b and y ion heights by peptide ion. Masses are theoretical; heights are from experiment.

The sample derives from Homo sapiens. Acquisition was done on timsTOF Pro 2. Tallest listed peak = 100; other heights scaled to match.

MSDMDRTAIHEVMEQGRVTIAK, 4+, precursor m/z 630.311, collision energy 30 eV
436.769  72% = y8^2+
566.811  56% = y10^2+
579.755  100% = b10^2+
580.174  41% = b5
616.345  60% = y11^2+
644.276  73% = b11^2+
680.866  48% = y12^2+
693.811  55% = b12^2+
749.396  29% = y13^2+
759.331  43% = b13^2+
872.531  26% = y8
891.980  64% = y16^2+
908.360  61% = b8
1001.574  41% = y9
1021.444  47% = b9
1027.544  45% = y18^2+
1132.614  16% = y10

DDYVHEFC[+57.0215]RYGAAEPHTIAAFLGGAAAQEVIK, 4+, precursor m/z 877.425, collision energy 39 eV
359.265  100% = y3
758.441  49% = y7
829.478  59% = y8
886.499  26% = y9
897.499  32% = y18^2+
905.878  8% = b15^2+
943.521  53% = y10
1056.605  38% = y11
1081.473  69% = b18^2+
1203.673  38% = y12
1226.045  79% = b21^2+
1375.127  78% = b25^2+

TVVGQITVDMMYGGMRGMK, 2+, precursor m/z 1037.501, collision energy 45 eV
485.272  90% = b5
598.356  77% = b6
699.404  11% = b7
913.499  100% = b9
1030.463  59% = y9
1044.539  48% = b10
1161.504  99% = y10
1375.599  61% = y12
1476.647  48% = y13

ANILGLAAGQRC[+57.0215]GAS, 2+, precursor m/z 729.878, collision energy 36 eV
186.087  60% = b2
299.171  82% = b3
412.255  100% = b4
469.277  57% = b5
550.240  53% = y5
582.361  88% = b6
653.398  50% = b7
678.299  59% = y6
724.435  78% = b8
735.320  78% = y7
781.457  71% = b9
806.357  91% = y8
877.394  63% = y9
990.479  75% = y10
1047.500  89% = y11
1160.584  87% = y12

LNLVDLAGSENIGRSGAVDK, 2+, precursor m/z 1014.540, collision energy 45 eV
228.134  77% = b2
555.314  58% = b5
668.398  100% = b6
739.435  51% = b7
1016.548  78% = y10
1145.591  59% = y11
1232.623  67% = y12
1289.644  70% = y13

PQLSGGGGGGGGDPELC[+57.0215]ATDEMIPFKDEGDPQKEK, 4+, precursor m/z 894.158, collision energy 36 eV
226.119  63% = b2
339.203  59% = b3
426.235  66% = b4
465.730  52% = y8^2+
483.256  31% = b5
540.278  46% = b6
629.362  35% = y5
654.321  36% = b8
709.352  89% = y12^2+
711.342  33% = b9
768.363  47% = b10
801.410  34% = y7
825.385  42% = b11
831.414  57% = y14^2+
882.406  78% = b12
895.935  46% = y15^2+
953.449  89% = y16^2+
997.433  100% = b13
1003.972  70% = y17^2+
1039.491  47% = y18^2+
1094.486  56% = b14
1119.506  61% = y19^2+
1176.048  59% = y20^2+
1223.529  66% = b15
1240.570  71% = y21^2+
1289.096  23% = y22^2+
1336.613  37% = b16
1567.681  16% = b18

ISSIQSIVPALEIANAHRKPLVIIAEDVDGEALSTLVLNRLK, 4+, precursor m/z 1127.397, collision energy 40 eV
401.239  88% = b4
529.298  85% = b5
616.330  43% = b6
729.414  39% = b7
828.483  46% = b8
1109.656  100% = b11
1134.644  46% = y21^2+

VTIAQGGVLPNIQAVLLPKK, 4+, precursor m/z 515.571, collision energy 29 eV
275.208  14% = y2
314.207  27% = b3
372.261  41% = y3
385.245  23% = b4
485.345  35% = y4
505.342  24% = y9^2+
513.303  17% = b5
562.364  19% = y10^2+
570.325  23% = b6
598.429  31% = y5
610.890  100% = y11^2+
627.346  13% = b7
667.432  48% = y12^2+
697.497  32% = y6
726.414  24% = b8
768.534  36% = y7
838.017  39% = y16^2+
873.535  22% = y17^2+
896.593  31% = y8
1009.677  17% = y9
1050.594  16% = b11
1123.720  7% = y10
1220.772  11% = y11

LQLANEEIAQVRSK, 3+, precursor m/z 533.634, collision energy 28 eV
355.234  44% = b3
489.314  78% = y4
587.315  100% = y10^2+
617.373  47% = y5
622.833  61% = y11^2+
669.357  47% = b6
679.375  94% = y12^2+
688.410  68% = y6
743.405  89% = y13^2+
801.494  42% = y7
930.537  37% = y8
1173.622  47% = y10
1244.659  27% = y11

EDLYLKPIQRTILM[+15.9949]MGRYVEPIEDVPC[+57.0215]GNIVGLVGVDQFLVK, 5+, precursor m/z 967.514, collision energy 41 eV
358.161  100% = b3
453.258  6% = y8^2+
502.792  69% = y9^2+
506.334  61% = y4
634.308  25% = b5
637.379  78% = y12^2+
735.919  99% = b12^2+
749.419  58% = y6
848.488  57% = y7
905.509  41% = y8
907.995  50% = y17^2+
957.529  16% = y18^2+
1004.578  77% = y9
1117.662  27% = y10
1174.683  44% = y11
1273.751  60% = y12
1458.270  44% = y26^2+
1557.900  13% = y15